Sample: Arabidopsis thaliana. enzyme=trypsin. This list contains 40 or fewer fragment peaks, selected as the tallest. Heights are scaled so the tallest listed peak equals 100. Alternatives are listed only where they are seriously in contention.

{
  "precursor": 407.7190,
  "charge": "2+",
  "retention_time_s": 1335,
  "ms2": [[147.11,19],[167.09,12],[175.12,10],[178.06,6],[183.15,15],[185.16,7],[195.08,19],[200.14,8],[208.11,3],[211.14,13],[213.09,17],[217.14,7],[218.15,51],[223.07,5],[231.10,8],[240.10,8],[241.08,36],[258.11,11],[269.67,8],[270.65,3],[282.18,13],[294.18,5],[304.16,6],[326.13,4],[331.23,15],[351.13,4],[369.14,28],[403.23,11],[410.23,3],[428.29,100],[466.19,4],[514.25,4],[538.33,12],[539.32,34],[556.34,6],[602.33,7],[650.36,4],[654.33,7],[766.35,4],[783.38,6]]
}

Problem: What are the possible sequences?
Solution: EEQPLAK
Conf.: 0.98
Not ruled out: none

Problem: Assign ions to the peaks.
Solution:
* 147.11 = y1
* 183.15 = internal-PL-CO
* 200.14 = y2-H2O
* 211.14 = internal-PL
* 218.15 = y2
* 231.10 = a2
* 240.10 = internal-EQ-H2O
* 241.08 = b2-H2O
* 258.11 = internal-EQ
* 282.18 = internal-PLA
* 331.23 = y3
* 369.14 = b3-H2O
* 428.29 = y4
* 466.19 = b4-H2O
* 539.32 = y5-NH3
* 556.34 = y5

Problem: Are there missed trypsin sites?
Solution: No missed cleavages.

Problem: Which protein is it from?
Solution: At2g44200/F6E13.34 (At2g44200, O64855), residues 93 to 99 (other genes whose proteins hold it: 3).